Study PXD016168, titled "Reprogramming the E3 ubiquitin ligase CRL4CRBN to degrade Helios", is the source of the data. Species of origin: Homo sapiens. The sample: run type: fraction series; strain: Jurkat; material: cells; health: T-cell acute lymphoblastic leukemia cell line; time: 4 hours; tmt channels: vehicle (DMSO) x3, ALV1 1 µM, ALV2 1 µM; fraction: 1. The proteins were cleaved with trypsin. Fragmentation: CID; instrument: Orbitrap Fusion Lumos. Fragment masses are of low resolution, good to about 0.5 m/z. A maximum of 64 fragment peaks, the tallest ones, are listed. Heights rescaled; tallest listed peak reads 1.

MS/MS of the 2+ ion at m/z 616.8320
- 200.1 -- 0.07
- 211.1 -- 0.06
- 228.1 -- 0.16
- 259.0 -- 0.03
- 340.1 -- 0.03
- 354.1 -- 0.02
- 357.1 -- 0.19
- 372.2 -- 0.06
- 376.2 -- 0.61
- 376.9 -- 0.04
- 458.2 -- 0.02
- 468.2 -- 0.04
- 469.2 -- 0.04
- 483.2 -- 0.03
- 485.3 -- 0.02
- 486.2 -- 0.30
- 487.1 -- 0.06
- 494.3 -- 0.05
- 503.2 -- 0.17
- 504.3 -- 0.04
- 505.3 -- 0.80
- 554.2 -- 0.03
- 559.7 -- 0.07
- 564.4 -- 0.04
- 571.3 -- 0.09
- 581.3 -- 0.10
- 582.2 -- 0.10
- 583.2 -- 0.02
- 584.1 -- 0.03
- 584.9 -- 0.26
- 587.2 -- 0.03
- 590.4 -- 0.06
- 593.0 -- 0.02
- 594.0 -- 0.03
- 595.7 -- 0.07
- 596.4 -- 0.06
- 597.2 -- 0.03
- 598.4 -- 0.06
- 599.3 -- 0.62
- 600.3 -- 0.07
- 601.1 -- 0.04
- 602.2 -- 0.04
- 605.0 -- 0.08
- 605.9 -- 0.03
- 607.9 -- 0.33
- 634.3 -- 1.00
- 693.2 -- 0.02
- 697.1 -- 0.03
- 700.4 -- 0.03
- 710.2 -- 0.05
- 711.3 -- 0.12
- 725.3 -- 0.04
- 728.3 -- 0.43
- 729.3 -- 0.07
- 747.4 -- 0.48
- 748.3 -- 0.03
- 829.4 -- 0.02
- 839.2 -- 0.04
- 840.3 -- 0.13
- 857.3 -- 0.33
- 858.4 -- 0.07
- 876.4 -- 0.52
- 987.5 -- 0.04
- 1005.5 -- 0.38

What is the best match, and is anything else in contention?
NLEELEEK(tmt) - 99%

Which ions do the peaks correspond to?
y(1) (376.2), y(2) (505.3), y(3) (634.3), y(4) (747.4), y(5) (876.4), y(6) (1005.5), y(6)++ (503.2), y(7)++ (559.7), b(2) (228.1), b(3) (357.1), b(4) (486.2), b(5) (599.3), b(6) (728.3), b(7) (857.3), y(6)-H2O (987.5), b(2)-NH3 (211.1), b(3)-NH3 (340.1), b(4)-H2O (468.2), b(4)-NH3 (469.2), b(5)-H2O (581.3), b(6)-H2O (710.2), b(6)-NH3 (711.3), b(7)-NH3 (840.3), a(2) (200.1), a(4) (458.2), a(5) (571.3), a(7) (829.4), precursor-H2O++ (607.9), b(4) isotope (487.1), b(5) isotope (600.3), y(4) isotope (748.3)

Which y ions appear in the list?
y1, y2, y3, y4, y5, y6 and y7.